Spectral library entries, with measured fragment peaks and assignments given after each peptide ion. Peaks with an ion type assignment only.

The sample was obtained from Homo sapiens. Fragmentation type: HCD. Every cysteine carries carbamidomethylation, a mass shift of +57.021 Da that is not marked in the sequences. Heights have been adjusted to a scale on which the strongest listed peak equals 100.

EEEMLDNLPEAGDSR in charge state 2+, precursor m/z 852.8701
(175.119, 1) y(1)
(241.082, 2) b(2)-18
(259.093, 3) b(2)
(261.092, 1) int(EM)
(262.152, 10) y(2)
(370.125, 9) b(3)-18
(377.183, 1) y(3)
(388.136, 12) b(3)
(434.197, 8) y(4)
(501.166, 8) b(4)-18
(505.236, 6) y(5)
(519.175, 5) b(4)
(614.246, 7) b(5)-18
(632.260, 7) b(5)
(634.283, 4) y(6)
(713.328, 2) y(7)-18
(723.835, 1) y(13)^2
(731.332, 100) y(7)
(747.289, 5) b(6)
(861.329, 2) b(7)
(956.403, 12) b(8)-18
(957.401, 12) b(8)-17
(958.450, 15) y(9)
(974.415, 20) b(8)
(1073.488, 27) y(10)
(1186.571, 16) y(11)
(1317.609, 7) y(12)
Estimated confidence: almost certain